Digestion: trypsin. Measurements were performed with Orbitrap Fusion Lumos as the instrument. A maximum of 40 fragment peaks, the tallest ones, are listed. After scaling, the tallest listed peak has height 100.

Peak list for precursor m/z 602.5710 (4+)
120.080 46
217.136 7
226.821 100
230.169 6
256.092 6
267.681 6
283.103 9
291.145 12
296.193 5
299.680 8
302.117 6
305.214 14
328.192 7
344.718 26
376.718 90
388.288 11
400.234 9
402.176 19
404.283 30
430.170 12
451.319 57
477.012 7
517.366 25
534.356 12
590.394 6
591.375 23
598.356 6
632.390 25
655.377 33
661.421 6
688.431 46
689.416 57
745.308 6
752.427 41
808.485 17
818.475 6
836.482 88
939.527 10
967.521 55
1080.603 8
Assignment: [TMTpro]-VIN[Deamidated]GFMIQGGGFEPGM[Oxidation]K[TMTpro]
ID confidence: almost certain
Modified residues: a TMTpro tag on the N-terminus, deamidation on N3, oxidation on M16 and a TMTpro tag on K17 | Chemical formula: C96[13C]14H173N21[15N]4O30S2 | Theoretical neutral mass: 2406.2573 Da | Mass error: -1.0 ppm | Matched intensity: 78% | Backbone bonds with an ion: 11 of 16 | Neutral mass: 2406.255 Da | Stretches of unproven order: Q8-E13
Annotated peaks:
120.080 46 immonium F
217.136 7 unknown
226.821 100 unknown
230.169 6 unknown
256.092 6 unknown
267.681 6 y2-64^2+
283.103 9 unknown
291.145 12 unknown
296.193 5 y3-64^2+
299.680 8 y2^2+
302.117 6 PGM[Oxidation] internal
305.214 14 intact tag
328.192 7 y3^2+
344.718 26 y4-64^2+
376.718 90 y4^2+
388.288 11 unknown
400.234 9 unknown
402.176 19 unknown
404.283 30 b1
430.170 12 unknown
451.319 57 y1
477.012 7 unknown
517.366 25 b2
534.356 12 y2-64
590.394 6 unknown
591.375 23 y3-64
598.356 6 y2
632.390 25 b3
655.377 33 y3
661.421 6 a4
688.431 46 y4-64
689.416 57 b4
745.308 6 unknown
752.427 41 y4
808.485 17 a5
818.475 6 b5-18
836.482 88 b5
939.527 10 a6
967.521 55 b6
1080.603 8 b7